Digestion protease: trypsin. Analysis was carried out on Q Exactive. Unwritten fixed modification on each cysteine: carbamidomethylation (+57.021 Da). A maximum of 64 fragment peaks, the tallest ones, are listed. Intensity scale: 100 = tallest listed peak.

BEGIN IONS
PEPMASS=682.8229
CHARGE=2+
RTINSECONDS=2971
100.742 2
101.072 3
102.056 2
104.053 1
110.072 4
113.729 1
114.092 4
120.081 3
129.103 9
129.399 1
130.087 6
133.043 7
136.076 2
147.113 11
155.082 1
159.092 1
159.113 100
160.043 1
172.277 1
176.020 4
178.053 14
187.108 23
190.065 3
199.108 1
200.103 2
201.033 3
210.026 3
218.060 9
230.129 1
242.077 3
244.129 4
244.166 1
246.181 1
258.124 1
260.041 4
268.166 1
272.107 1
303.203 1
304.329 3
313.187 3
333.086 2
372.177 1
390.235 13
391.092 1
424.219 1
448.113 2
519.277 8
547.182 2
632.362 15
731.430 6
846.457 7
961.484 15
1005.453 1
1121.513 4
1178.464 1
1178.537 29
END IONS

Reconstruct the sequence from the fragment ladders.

A neutral mass of 1363.631 Da follows from the precursor at m/z 682.8229 with charge 2+.

y ions in order from the C-terminus, measured from water plus a proton (19.018):
y1 147.113: +128.095 = K
y2 246.181: +99.068 = V
y3 303.203: +57.022 = G
y4 390.235: +87.032 = S
y5 519.277: +129.042 = E
y6 632.362: +113.085 = L/I
y7 731.430: +99.068 = V
y8 846.457: +115.027 = D
y9 961.484: +115.027 = D
y10 1121.513: +160.029 = C(+57.02)
y11 1178.537: +57.024 = G
Mass difference, last y ion to MH+: 186.10 = possibly S + V

The b series goes from the N-terminus, and its starting value is a proton (1.007):
b2 187.108: +186.101 = possibly S + V
b3 244.129: +57.021 = G

These steps get as far as <gap 186.101>GCDDVLESGVK, leaving the gaps open. Each L may be isoleucine.

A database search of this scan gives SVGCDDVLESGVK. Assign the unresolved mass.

186.101 = SV (calculated 186.100)
The peptide's calculated mass is 1363.629 Da.

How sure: firm, 99%
What each peak is:
mz,ion
102.056,immonium E
129.103,y1-H2O
130.087,y1-NH3
133.043,immonium C(cam)
147.113,y1
159.113,a2
187.108,b2
190.065,int GC-CO
218.060,int GC
244.129,b3
246.181,y2
303.203,y3
333.086,int GCD
390.235,y4
391.092,int CDD
448.113,int GCDD
519.277,y5
632.362,y6
731.430,y7
846.457,y8
961.484,y9
1121.513,y10
1178.537,y11